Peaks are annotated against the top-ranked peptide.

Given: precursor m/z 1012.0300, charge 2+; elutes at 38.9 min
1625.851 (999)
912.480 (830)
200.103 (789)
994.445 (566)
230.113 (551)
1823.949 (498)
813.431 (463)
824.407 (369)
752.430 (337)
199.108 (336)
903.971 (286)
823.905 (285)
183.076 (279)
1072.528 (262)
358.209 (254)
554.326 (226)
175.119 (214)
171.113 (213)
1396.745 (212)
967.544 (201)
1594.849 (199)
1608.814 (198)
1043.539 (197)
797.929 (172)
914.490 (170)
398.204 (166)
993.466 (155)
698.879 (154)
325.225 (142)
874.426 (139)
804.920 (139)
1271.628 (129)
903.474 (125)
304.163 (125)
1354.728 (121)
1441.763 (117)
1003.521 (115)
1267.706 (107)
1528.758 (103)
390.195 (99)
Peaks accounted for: 230.113 = y2 +PN | 358.209 = y3 +K | 554.326 = y5 +PV | 752.430 = y7 +PT | 1267.706 = y12 | 1354.728 = y13 +S | 1441.763 = y14 +S | 1625.851 = y16 +PS | 813.431 = y16 2+ | 1823.949 = y18 +PT | 912.480 = y18 2+ | 200.103 = b2 +AQ | 398.204 = b4 +PT | 1271.628 = b13 | 1608.814 = y16-NH3 | 804.920 = y16-NH3 2+ | 903.474 = y18-H2O 2+ | 903.971 = y18-NH3 2+ | 183.076 = b2-NH3 | 1003.521 = p-NH3 2+ | 171.113 = PT-CO internal | 199.108 = PT internal | 325.225 = PVK internal
Candidate: AQPTPSSSATQSKPTPVKPN
ID confidence: 99%
Modifications: none
Calculated monoisotopic mass: 2022.0382 Da
Precursor error: +3.6 ppm
Bonds covered: 9 of 19
Species: Homo sapiens
Measured neutral mass: 2022.045 Da

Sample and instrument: Sampled organism(s): Homo sapiens. The sample: strain: OVISE; material: cultured cells; genotype: ARID1A mutant with tet-inducible wild-type ARID1A; treatment: vehicle (DMSO); time: 96 h; medium: RPMI 1640 with 10% fetal calf serum. Method used for fragmentation: HCD.